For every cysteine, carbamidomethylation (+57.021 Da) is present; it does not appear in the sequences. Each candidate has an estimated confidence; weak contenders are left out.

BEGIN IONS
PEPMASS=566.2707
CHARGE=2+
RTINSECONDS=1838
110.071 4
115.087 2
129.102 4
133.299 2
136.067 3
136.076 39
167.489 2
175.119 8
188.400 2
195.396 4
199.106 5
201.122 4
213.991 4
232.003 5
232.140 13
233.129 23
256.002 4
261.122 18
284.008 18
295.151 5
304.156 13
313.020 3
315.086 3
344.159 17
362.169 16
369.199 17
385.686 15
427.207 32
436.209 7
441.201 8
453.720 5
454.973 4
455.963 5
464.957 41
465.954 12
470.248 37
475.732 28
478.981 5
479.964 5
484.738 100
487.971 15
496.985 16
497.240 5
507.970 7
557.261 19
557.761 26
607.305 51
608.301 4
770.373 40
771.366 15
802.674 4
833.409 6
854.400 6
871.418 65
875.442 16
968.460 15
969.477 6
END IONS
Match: YPTYHTHGR (very strong)
PTMs: none
Explained intensity: 72%
Cleavages seen: 8 of 8
Precursor neutral mass: 1130.527 Da
Fragment assignments:
imm(H) 110.071
imm(Y) 136.076
y1+ 175.119
int. PT 199.106
y2+ 232.140
a2+ 233.129
b2+ 261.122
y5-H2O++ 295.151
y5++ 304.156
b3-H2O+ 344.159
b3+ 362.169
y3+ 369.199
y6++ 385.686
y7-H2O++ 427.207
y7++ 436.209
y4+ 470.248
y8-H2O++ 475.732
y8++ 484.738
precursor-H2O++ 557.261
precursor-NH3++ 557.761
y5+ 607.305
y6+ 770.373
y7-NH3+ 854.400
y7+ 871.418
y8+ 968.460

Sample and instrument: The sample under study is from Homo sapiens. Fragmentation used: HCD.